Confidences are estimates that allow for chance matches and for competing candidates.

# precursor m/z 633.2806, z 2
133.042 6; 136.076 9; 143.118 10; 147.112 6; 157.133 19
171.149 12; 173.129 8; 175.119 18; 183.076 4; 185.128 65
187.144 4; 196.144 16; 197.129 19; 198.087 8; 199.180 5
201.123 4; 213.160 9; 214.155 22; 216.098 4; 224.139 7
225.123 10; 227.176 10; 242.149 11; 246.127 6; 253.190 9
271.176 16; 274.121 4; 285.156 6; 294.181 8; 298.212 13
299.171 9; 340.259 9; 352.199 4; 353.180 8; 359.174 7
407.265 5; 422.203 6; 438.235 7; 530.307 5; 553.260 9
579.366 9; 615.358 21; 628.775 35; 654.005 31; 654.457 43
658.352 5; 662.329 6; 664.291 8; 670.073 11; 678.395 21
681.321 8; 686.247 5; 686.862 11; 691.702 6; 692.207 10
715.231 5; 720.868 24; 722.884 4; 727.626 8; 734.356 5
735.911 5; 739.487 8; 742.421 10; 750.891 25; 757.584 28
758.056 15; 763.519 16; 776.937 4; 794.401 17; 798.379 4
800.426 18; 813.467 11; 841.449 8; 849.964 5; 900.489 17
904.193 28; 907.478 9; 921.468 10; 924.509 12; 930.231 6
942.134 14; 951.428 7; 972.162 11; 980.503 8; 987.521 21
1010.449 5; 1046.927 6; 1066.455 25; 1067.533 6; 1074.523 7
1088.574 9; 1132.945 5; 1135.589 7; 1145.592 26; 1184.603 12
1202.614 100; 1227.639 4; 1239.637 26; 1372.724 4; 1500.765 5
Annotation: 175.12: y(1)+ +R; 951.43: y(8)+; 1066.46: y(9)+ +D; 183.08: b(2)-NH3+
Proposed sequence: AQDGVDDGFWR
Assignment confidence: 0.90
Modifications: none
Monoisotopic mass: 1264.5473 Da
Bond coverage: 3 of 10
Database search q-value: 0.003
Order not shown by the fragments: A1-Q2, G4-W10

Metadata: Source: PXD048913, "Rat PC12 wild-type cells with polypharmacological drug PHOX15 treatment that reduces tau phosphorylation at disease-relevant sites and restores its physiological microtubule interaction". Taxonomy: Rattus norvegicus. Digestion enzyme: trypsin. Mass spectrometer: Q Exactive.